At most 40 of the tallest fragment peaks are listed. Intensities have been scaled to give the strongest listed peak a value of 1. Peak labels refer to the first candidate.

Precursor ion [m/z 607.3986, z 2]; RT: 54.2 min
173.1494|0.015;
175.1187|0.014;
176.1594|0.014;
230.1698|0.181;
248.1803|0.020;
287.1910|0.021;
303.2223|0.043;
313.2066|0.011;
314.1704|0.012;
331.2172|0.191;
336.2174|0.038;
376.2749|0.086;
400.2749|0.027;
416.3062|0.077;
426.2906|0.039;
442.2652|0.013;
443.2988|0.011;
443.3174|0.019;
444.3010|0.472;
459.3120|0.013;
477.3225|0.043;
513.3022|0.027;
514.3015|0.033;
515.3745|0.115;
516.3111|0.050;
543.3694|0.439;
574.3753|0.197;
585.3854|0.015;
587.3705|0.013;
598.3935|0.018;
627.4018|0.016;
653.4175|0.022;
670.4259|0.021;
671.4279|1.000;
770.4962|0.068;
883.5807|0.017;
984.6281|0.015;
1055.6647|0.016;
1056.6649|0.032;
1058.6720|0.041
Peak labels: {"671.43": "y4", "444.30": "b2", "543.37": "b3", "574.38": "y3", "331.22": "b1", "230.17": "intact tag", "515.37": "a3", "376.27": "y1", "416.31": "a2", "770.50": "y5", "477.32": "y2", "303.22": "a1", "426.29": "b2-H2O", "336.22": "y4(2+)", "653.42": "y4-H2O", "598.39": "p-H2O(2+)", "883.58": "y6", "459.31": "y2-H2O"}
ID: [TMT6plex]-TLVPPTK[TMT6plex] (prob. 99%)
Elemental formula: C51[13C]8H102N10[15N]2O14; Explained intensity: 87%; Bond coverage: 6 of 6; Taxon: Drosophila melanogaster; Neutral mass: 1212.783 Da

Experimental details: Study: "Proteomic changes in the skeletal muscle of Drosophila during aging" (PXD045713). Sample species: Drosophila melanogaster. Thoraces (50 per sample) homogenised in 8 M urea, LysC/trypsin digestion, TMT 10-plex labelling, pooled, basic pH reverse-phase fractionation, acidic pH C18 nanoLC-MS/MS on Orbitrap Fusion, data-dependent HCD. Conditions of this sample: run type: fraction series; strain: w1118; material: thorax (skeletal muscle), male; mixed conditions: age 1 week and 8 weeks; fraction: 5. Proteins were cut into peptides with trypsin. Data were collected with HCD fragmentation on Orbitrap Fusion.